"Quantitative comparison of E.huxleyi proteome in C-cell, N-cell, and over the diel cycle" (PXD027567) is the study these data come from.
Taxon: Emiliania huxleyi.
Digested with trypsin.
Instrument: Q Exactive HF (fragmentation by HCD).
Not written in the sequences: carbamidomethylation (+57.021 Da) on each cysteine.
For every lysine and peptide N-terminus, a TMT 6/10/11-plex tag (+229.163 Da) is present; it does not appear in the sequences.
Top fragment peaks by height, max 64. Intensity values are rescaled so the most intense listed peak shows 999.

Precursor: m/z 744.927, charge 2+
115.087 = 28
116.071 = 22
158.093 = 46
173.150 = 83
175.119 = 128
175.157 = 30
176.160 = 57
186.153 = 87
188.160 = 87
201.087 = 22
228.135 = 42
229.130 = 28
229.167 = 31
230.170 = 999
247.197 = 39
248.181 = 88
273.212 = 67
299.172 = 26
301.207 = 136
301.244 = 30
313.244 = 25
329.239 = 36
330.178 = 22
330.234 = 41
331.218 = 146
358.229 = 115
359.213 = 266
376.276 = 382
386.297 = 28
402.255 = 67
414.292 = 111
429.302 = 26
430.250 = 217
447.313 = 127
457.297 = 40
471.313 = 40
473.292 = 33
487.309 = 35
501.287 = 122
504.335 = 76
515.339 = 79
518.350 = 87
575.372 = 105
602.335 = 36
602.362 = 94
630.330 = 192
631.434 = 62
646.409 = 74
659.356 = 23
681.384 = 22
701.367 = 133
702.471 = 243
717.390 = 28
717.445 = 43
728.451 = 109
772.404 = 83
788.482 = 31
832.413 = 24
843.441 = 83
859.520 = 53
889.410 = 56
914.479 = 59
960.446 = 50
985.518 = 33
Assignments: whole tag (230.170); y1 (376.276); b1 (359.213); b2 (430.250); b4 (630.330); a1 (331.218); b5 (701.367); b3 (501.287); y3 (575.372); b7 (843.441); b6 (772.404); y2 (504.335); y4 (646.409); a2 (402.255); b8 (914.479); y7 (859.520); y5 (717.445); a4 (602.335); y2-NH3 (487.309); b9 (985.518); a3 (473.292); y6 (788.482)
Best match: EAAEAAAAAQK (confidence 0.99)
Chemical formula: C58[13C]8H111N15[15N]2O21
Theoretical neutral mass: 1487.8350 Da
Intensity explained: 56%
Bond coverage: 10 of 10
Species: Emiliania huxleyi
Order taken from the database: none